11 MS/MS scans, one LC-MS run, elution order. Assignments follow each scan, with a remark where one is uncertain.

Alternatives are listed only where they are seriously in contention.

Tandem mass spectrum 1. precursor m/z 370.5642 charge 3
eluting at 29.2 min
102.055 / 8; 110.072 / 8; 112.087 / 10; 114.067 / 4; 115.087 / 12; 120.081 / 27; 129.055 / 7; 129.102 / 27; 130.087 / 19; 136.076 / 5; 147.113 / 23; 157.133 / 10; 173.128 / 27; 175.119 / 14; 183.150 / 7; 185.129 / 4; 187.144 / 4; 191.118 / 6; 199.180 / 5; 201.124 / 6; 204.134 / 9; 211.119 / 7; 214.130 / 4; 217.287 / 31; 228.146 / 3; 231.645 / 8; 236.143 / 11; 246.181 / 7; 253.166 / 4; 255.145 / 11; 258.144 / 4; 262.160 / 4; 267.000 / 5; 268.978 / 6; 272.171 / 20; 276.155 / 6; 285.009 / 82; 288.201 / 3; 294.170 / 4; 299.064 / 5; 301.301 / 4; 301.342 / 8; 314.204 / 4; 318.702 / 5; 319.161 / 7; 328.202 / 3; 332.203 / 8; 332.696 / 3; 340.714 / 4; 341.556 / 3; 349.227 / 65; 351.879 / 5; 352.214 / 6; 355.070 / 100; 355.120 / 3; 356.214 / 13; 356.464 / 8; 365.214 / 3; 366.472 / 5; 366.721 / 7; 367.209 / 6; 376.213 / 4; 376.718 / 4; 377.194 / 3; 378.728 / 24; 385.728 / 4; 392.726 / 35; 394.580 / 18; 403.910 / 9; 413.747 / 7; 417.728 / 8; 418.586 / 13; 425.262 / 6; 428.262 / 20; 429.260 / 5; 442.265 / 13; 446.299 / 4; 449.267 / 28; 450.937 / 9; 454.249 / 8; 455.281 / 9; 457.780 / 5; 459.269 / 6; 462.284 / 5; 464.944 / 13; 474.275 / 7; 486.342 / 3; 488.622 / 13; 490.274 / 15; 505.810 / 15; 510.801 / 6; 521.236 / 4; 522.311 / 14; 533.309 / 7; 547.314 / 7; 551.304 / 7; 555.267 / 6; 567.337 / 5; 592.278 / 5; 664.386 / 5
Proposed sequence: SLGRHISIVK - 80%
Identified fragments:
110.07: imm H
112.09: imm R-NH3
129.10: y1-H2O
130.09: y1-NH3
147.11: y1
173.13: a2
201.12: b2
246.18: y2
258.14: b3
276.16: b5²⁺
332.70: b6²⁺
367.21: b7-H2O²⁺
376.21: b7²⁺
446.30: y4
455.28: y8²⁺
551.30: b5
664.39: b6

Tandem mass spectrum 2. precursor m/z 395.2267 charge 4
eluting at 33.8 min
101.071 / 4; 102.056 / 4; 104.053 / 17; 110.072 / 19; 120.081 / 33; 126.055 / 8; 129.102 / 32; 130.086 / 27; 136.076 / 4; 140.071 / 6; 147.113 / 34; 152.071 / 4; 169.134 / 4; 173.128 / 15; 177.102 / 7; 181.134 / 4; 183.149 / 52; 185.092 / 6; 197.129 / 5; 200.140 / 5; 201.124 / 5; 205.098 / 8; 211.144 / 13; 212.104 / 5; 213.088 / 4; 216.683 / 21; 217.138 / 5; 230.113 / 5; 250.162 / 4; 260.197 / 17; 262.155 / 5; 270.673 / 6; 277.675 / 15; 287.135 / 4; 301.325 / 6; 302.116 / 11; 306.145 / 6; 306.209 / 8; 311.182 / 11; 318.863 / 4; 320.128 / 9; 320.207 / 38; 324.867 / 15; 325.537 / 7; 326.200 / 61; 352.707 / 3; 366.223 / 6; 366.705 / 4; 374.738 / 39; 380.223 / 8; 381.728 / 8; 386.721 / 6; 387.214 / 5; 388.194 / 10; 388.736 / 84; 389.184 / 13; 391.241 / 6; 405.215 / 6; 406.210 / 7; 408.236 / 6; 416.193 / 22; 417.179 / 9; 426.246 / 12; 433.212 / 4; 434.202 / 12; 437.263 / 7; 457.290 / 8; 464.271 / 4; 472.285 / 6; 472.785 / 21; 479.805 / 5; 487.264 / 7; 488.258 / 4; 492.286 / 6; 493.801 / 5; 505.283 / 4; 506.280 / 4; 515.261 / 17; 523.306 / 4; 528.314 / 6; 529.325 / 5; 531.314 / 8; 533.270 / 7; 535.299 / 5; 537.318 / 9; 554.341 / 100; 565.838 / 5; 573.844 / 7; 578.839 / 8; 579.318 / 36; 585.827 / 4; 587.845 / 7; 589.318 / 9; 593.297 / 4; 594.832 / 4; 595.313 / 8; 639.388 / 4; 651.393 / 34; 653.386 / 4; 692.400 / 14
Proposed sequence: none found
Several fragments fit a peptide of similar m/z: QTGFVPPGRPK/3 at m/z 395.22, with y1 147.11, b2 230.11, b3 287.14, b4 434.20, y4 457.29, b5 533.27, y5 554.34, y6 651.39

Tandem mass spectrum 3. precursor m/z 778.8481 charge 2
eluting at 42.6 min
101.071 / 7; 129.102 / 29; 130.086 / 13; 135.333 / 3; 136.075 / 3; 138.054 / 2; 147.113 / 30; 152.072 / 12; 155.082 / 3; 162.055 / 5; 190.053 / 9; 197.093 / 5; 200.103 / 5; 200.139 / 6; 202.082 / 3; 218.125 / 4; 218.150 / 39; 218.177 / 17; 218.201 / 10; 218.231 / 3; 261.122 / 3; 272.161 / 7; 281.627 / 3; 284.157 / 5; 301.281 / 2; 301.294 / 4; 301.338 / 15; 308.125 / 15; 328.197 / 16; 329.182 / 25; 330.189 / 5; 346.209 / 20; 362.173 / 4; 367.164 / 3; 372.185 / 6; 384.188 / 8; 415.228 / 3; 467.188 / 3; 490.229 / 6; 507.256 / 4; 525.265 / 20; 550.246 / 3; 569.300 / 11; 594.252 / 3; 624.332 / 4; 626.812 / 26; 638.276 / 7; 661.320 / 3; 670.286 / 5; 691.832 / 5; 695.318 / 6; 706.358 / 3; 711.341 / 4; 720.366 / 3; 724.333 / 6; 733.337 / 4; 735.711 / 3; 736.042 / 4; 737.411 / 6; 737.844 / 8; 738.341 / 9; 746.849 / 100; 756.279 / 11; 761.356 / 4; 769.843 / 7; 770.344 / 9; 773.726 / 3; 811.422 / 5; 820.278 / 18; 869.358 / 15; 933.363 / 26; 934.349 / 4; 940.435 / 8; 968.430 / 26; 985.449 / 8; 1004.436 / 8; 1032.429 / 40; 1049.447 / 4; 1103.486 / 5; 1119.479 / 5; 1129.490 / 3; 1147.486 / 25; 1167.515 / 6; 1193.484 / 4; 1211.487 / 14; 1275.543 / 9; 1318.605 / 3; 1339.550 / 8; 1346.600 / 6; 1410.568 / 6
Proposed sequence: none found

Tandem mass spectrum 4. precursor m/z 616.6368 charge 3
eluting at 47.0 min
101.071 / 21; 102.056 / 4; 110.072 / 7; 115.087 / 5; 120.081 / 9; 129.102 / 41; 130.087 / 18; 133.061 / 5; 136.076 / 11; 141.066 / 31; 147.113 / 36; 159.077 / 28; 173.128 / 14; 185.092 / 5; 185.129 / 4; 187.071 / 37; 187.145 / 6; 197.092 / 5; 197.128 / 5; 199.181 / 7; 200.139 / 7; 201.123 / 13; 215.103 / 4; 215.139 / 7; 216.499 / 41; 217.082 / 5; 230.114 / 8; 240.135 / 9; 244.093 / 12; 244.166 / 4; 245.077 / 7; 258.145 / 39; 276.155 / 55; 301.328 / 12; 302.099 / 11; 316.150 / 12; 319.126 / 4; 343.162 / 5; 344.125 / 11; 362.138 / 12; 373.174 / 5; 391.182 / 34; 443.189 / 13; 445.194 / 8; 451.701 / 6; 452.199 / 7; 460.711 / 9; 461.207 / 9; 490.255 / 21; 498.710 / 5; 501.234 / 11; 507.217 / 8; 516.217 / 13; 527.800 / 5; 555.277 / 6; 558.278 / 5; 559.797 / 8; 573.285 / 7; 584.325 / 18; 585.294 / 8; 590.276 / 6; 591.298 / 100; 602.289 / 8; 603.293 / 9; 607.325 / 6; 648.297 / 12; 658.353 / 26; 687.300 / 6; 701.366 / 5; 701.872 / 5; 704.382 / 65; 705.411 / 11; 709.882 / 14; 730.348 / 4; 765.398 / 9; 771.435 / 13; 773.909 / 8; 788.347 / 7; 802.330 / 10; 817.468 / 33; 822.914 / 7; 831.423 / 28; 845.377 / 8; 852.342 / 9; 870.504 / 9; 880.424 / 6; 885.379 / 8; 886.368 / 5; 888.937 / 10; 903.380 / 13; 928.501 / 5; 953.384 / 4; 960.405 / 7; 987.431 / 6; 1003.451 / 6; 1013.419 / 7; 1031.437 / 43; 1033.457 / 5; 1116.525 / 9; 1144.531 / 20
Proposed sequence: no reliable match

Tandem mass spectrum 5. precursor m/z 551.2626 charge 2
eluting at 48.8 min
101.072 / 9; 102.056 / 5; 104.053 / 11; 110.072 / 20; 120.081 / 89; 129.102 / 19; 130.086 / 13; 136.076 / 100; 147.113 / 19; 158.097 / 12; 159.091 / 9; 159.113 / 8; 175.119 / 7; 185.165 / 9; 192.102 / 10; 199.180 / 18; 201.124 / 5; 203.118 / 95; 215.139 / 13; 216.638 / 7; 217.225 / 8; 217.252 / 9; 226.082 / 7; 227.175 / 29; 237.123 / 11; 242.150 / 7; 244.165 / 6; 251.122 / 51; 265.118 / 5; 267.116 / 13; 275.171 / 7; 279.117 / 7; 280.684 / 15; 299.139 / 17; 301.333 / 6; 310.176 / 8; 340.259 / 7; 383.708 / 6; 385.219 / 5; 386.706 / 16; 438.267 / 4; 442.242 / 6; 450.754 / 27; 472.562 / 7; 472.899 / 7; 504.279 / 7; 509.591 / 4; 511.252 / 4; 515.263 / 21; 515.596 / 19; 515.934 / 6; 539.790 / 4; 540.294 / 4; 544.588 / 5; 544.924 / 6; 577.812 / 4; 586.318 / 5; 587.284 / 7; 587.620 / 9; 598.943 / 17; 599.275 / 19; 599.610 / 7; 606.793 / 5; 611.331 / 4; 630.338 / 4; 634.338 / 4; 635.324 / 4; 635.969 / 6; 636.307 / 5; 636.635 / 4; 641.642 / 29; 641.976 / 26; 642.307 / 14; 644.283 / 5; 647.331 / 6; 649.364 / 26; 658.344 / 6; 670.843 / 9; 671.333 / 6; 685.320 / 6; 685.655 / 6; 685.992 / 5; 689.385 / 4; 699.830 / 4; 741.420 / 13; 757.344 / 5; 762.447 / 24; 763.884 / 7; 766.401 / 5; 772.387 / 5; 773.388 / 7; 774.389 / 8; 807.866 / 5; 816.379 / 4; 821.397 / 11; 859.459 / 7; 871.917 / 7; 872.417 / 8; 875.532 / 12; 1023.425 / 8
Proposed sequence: no confident match

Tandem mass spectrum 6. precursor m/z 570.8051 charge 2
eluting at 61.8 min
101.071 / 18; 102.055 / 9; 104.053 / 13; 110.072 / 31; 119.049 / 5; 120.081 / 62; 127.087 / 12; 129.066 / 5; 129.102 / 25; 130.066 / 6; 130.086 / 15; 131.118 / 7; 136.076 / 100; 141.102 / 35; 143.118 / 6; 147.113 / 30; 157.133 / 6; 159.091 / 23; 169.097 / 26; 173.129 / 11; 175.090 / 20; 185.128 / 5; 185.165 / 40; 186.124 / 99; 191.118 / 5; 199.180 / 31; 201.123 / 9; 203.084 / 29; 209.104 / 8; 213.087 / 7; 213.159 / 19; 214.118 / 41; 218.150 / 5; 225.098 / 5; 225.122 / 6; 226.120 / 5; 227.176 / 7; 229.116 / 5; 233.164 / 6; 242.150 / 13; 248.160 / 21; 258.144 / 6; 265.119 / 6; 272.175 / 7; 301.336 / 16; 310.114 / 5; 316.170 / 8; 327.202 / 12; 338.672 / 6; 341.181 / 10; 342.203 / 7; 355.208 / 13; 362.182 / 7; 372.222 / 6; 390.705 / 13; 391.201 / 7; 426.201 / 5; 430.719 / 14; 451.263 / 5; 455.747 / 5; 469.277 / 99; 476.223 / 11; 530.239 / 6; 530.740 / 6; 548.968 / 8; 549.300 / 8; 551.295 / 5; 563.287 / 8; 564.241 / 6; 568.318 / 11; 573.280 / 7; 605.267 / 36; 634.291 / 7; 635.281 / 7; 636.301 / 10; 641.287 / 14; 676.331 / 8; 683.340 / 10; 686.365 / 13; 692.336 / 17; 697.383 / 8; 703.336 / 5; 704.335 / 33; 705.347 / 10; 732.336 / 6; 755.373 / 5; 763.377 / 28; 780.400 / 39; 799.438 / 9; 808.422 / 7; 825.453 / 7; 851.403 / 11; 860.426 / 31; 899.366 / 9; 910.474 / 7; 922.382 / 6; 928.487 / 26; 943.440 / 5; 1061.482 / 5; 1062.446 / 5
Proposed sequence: MALQLDPPQK - 80%
Identified fragments:
101.07: imm Q
104.05: imm M
129.10: y1-H2O
130.09: y1-NH3
147.11: y1
175.09: a2
203.08: b2
258.14: y2-NH3
316.17: b3
372.22: y3
451.26: y4-H2O
469.28: y4
697.38: y6
808.42: y7-NH3
825.45: y7

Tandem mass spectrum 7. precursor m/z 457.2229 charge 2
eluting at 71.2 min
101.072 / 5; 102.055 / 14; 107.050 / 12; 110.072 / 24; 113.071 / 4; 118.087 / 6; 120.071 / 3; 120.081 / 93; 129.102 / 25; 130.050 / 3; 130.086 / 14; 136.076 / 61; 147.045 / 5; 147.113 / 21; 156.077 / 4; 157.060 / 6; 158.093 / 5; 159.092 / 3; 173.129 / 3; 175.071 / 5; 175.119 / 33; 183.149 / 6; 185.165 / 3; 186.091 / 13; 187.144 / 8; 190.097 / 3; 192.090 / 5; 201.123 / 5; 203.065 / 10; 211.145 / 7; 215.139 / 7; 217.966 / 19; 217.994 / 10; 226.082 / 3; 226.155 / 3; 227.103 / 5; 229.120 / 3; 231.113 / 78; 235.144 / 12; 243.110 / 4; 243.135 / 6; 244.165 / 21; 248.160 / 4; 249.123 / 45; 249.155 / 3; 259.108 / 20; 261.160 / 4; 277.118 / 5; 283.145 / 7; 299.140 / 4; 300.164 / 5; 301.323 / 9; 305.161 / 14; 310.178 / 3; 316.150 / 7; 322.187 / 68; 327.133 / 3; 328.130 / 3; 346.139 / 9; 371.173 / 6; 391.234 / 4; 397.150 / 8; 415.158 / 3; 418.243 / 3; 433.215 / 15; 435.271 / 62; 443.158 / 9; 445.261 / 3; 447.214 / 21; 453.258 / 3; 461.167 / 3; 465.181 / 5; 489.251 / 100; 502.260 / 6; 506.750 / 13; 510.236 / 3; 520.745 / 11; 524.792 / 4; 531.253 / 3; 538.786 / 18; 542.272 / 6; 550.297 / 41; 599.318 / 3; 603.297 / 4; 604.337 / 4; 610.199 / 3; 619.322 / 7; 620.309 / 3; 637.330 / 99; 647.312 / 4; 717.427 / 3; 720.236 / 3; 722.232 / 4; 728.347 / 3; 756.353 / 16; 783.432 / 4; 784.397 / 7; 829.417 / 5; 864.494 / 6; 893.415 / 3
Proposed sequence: EFSDIFR - 98%
Identified fragments:
102.06: a1
120.08: imm F
158.09: y1-NH3
175.07: int SD-CO
175.12: y1
201.12: int DI-CO
203.07: int SD
229.12: int DI
249.12: a2
259.11: b2-H2O
261.16: int IF
277.12: b2
305.16: y2-NH3
316.15: int SDI
322.19: y2
346.14: b3-H2O
418.24: y3-NH3
435.27: y3
461.17: b4-H2O
550.30: y4
619.32: y5-H2O
620.31: y5-NH3
637.33: y5
784.40: y6

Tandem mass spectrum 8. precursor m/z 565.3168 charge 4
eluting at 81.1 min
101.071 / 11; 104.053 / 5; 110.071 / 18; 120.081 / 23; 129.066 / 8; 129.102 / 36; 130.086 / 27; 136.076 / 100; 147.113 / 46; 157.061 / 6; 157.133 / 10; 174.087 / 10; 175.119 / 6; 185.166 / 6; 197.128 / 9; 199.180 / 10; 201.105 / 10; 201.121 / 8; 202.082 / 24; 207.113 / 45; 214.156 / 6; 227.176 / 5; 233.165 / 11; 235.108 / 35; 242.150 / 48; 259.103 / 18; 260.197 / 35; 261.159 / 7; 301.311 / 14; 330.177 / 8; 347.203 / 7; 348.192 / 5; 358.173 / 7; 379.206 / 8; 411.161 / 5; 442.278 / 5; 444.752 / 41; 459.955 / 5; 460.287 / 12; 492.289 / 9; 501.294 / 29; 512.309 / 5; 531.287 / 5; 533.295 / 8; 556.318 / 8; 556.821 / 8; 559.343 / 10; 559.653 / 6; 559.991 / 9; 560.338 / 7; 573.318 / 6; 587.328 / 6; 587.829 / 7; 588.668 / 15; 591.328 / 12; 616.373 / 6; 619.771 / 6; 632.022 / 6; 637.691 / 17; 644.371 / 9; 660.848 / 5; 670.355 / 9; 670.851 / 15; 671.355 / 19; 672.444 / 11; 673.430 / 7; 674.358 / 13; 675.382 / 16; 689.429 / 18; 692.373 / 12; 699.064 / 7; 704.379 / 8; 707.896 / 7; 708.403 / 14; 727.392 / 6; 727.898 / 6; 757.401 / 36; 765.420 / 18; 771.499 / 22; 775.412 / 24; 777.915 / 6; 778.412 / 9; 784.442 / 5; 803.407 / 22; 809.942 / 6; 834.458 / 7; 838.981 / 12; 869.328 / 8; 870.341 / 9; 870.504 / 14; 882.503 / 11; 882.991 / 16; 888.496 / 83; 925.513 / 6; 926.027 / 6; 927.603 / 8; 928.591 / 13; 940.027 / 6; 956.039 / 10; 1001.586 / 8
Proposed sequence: YALFSPSDHRVPRIYVPLK - 90%
Identified fragments:
110.07: imm H
120.08: imm F
129.10: y1-H2O
130.09: y1-NH3
136.08: imm Y
147.11: y1
207.11: a2
235.11: b2
260.20: y2
330.18: b3-H2O
348.19: b3
459.96: y11³⁺
559.65: y14³⁺
559.99: y14³⁺ 13C
588.67: y15³⁺
637.69: y16³⁺
675.38: y17³⁺
689.43: y11²⁺
699.06: y18³⁺
838.98: y14²⁺
882.50: y15²⁺
956.04: y16²⁺
Apparently also in the isolation window: NSGVVILADLK/2 at m/z 564.84, with b2 202.08, b3 259.10, b4 358.17, y5 559.34, y7 771.50

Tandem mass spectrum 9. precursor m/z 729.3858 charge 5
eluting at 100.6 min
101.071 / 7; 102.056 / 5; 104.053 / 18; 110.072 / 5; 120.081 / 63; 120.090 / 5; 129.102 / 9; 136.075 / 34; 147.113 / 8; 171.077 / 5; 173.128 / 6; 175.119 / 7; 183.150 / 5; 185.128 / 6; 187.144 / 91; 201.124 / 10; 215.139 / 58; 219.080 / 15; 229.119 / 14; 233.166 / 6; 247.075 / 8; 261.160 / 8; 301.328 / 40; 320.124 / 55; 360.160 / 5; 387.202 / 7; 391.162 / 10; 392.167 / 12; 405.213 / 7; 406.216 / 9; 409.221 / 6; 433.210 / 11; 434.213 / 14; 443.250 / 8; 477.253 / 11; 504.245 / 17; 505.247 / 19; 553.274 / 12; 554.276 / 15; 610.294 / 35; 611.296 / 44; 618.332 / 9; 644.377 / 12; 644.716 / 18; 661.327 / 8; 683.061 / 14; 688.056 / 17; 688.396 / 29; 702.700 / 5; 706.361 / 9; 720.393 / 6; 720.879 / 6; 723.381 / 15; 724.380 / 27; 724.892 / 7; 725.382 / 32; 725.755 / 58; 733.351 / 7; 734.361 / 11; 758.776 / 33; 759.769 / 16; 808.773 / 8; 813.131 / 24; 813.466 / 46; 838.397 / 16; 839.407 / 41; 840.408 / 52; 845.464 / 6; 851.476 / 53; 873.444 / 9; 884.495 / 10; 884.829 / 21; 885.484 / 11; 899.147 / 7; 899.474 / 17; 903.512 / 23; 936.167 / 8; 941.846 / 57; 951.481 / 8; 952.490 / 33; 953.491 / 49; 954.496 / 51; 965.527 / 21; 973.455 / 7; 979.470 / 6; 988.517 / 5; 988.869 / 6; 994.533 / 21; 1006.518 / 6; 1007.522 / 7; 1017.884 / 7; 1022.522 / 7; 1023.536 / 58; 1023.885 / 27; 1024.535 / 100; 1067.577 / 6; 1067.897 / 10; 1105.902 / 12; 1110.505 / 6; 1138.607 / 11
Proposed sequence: unknown
Several fragments fit a peptide of similar m/z: GDFIALDLGGSSFR/2 at m/z 727.87, with y1 175.12, b3 320.12, y3 409.22, b4 433.21, b5 504.25, y5 553.27, y6 610.29, y7 723.38, y10 1022.52

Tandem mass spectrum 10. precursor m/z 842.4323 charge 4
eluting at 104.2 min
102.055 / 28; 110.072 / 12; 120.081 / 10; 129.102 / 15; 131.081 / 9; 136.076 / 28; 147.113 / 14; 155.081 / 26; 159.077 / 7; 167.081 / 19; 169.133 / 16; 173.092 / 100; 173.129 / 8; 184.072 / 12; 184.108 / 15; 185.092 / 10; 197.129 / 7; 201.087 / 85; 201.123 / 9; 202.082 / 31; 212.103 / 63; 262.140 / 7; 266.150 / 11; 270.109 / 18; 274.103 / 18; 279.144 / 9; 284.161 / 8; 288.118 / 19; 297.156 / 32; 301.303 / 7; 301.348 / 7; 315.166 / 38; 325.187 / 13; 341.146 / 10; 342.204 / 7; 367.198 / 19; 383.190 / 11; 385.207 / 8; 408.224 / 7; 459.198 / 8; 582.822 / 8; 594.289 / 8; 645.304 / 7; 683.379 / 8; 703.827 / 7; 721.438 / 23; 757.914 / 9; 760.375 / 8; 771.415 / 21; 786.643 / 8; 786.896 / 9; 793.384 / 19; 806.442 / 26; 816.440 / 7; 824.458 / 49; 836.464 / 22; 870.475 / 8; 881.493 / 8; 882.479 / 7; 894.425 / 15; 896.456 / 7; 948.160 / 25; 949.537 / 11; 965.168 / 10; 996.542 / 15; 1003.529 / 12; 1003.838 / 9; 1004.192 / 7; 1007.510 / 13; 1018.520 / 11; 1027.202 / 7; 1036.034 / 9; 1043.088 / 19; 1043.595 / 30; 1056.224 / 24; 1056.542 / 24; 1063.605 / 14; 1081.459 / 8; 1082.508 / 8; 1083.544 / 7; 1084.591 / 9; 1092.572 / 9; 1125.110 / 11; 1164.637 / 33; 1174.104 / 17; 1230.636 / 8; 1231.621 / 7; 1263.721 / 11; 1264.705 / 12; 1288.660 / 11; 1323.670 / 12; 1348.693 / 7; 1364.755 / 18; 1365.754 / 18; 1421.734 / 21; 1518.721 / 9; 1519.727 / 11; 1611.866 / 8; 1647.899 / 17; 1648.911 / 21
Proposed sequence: not identified

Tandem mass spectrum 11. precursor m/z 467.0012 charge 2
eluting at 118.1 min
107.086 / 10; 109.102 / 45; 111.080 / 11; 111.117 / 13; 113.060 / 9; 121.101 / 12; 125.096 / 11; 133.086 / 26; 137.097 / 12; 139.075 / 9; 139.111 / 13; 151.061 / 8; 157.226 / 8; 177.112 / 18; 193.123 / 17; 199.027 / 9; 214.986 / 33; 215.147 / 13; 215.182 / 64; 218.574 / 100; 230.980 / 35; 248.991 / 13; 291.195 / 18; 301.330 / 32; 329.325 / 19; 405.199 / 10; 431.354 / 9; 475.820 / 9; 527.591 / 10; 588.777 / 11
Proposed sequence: not identified

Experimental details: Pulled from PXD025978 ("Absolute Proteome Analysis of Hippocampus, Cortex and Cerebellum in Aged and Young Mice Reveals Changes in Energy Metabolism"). Source species: Mus musculus. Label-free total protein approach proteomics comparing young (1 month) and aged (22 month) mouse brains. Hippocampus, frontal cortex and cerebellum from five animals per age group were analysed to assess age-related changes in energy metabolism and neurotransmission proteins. Experimental condition: strain: C57BL/10J; extract: SDS lysate, MED FASP LysC and trypsin digest. Protease for the digest: trypsin. The instrument in this experiment was Q Exactive HF; ions were fragmented by HCD.